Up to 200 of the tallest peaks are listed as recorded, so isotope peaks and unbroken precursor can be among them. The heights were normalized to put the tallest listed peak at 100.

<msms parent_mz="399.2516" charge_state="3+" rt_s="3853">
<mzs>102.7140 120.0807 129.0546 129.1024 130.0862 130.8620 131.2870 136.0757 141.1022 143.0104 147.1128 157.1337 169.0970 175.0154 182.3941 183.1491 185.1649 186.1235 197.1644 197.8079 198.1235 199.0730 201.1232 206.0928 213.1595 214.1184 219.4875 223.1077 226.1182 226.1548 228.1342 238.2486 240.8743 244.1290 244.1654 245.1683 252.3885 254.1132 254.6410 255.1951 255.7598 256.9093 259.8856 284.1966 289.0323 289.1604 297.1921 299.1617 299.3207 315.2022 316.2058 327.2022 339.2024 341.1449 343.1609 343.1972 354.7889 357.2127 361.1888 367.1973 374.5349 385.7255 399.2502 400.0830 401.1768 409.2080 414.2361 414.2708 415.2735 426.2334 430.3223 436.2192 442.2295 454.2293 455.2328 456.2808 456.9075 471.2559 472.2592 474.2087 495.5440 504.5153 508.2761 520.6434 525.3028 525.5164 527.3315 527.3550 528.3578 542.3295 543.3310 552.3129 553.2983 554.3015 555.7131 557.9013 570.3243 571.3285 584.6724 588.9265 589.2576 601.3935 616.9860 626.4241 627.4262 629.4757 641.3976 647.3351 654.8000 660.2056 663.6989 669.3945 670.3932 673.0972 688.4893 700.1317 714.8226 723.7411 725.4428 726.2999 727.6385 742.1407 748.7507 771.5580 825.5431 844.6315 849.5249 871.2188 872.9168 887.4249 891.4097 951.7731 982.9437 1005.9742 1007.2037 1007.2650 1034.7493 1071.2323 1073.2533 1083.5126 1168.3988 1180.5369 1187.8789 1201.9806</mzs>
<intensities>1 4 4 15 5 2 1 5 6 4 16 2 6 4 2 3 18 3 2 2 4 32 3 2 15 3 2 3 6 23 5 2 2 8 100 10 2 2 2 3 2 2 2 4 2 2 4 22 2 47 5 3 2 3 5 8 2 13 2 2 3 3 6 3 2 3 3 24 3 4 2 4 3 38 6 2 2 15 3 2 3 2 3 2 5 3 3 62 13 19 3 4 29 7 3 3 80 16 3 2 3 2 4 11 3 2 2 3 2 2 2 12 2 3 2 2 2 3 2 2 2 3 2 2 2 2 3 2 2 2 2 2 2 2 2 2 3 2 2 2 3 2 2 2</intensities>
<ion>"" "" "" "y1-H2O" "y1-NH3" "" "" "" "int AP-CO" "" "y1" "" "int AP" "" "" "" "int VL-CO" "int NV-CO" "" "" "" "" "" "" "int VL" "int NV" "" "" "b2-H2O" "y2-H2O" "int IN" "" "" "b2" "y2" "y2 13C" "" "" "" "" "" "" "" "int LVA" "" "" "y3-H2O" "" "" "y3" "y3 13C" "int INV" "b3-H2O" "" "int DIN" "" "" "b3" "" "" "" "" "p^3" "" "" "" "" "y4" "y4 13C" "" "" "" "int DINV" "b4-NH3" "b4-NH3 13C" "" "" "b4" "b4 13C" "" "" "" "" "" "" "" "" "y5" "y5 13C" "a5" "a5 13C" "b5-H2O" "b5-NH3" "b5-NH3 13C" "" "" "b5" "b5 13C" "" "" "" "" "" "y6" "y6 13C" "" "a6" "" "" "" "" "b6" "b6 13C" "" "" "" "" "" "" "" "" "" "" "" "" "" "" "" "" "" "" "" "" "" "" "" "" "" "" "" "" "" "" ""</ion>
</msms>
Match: KDINVVLVAPK
Reliability: 99%
Other contenders: none
Molecular formula: C55H98N14O15; Calculated mass: 1194.7336 Da; Intensity explained: 69%; Bonds covered: 9 of 10; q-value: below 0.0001; Observed mass: 1194.733 Da; Stretches of unproven order: K1-D2

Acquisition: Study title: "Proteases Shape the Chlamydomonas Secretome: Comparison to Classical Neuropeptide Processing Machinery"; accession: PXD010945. The sample originates from Chlamydomonas reinhardtii. Experimental condition: material: soluble secretome of mating gametes; extract: SDS-PAGE gel slice, tryptic digest. Digested with trypsin. Instrument = Orbitrap Fusion.